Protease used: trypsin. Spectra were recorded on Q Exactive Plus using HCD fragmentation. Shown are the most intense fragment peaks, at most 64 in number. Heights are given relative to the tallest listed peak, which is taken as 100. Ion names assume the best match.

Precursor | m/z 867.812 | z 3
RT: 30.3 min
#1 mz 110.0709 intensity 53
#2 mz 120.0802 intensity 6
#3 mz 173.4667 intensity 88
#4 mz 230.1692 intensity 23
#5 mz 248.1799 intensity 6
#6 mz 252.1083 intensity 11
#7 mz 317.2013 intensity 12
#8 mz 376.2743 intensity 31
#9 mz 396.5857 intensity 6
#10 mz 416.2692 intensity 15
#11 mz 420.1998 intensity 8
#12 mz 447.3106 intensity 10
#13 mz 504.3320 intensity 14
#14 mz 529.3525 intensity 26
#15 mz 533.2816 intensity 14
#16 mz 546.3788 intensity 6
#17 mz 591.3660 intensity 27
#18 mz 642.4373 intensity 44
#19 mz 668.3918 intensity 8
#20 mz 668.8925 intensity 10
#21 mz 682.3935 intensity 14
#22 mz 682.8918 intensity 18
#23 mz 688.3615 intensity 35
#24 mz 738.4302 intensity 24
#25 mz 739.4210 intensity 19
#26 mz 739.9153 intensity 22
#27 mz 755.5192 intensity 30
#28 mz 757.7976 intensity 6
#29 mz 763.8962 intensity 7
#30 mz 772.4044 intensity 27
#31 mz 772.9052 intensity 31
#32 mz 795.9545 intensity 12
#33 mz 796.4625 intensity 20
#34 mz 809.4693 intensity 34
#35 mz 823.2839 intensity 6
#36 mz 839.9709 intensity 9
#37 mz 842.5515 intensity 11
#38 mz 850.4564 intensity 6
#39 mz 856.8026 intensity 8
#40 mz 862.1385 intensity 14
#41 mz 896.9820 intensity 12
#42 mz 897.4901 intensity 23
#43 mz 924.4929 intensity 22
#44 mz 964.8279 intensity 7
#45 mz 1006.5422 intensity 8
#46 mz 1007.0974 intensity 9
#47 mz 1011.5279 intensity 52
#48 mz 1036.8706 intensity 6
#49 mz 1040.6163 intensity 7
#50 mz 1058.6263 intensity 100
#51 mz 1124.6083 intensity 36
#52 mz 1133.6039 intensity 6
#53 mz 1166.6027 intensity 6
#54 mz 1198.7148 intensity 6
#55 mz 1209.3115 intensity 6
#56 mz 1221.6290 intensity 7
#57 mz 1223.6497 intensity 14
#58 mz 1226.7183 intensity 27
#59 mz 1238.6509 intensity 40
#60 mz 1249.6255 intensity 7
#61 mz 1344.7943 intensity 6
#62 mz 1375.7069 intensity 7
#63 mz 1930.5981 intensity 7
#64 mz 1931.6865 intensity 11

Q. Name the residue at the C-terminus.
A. The residue is lysine (K).

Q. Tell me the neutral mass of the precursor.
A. 2600.414 Da, obtained as 3 × (m/z − 1.00728).

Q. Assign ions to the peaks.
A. imm(H) at 110.0709; imm(F) at 120.0802; whole tag at 230.1692; HN internal at 252.1083; b1 at 317.2013; y1 at 376.2743; b2 at 416.2692; PAHN internal at 420.1998; y2 at 504.3320; b3 at 529.3525; PAHNL internal at 533.2816; y3 at 591.3660; b4 at 642.4373; b11 2+ at 682.3935; b11 2+ iso1 at 682.8918; y10 2+ at 688.3615; y4 at 738.4302; b5 at 755.5192; y12-NH3 2+ at 763.8962; y12 2+ at 772.4044; y12 2+ iso1 at 772.9052; b13 2+ at 795.9545; b13 2+ iso1 at 796.4625; y5 at 809.4693; b6 at 842.5515; precursor-NH3 3+ at 862.1385; b15 2+ at 896.9820; b15 2+ iso1 at 897.4901; y6 at 924.4929; y7 at 1011.5279; b8-H2O at 1040.6163; b8 at 1058.6263; y8 at 1124.6083; a10 at 1198.7148; y9-NH3 at 1221.6290; b10 at 1226.7183; y9 at 1238.6509; y10 at 1375.7069

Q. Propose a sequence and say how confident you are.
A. [TMT6plex]-SVLLLSTDPAHNLSDAFSQK[TMT6plex]
Confidence: 0.99
Lower-ranked matches: none

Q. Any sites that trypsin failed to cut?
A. The peptide contains none.

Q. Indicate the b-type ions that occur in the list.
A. b1, b2, b3, b4, b5, b6, b8, b10, b11, b13 and b15.

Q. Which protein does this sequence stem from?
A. Arsenite translocating ATPase-like protein (CTHT_0061710, G0SFE0, Chaetomium thermophilum), residues 57 to 76.

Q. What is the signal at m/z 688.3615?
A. The ion y10 2+ accounts for m/z 688.3615: the last 10 residues (HNLSDAFSQK), charge 2+.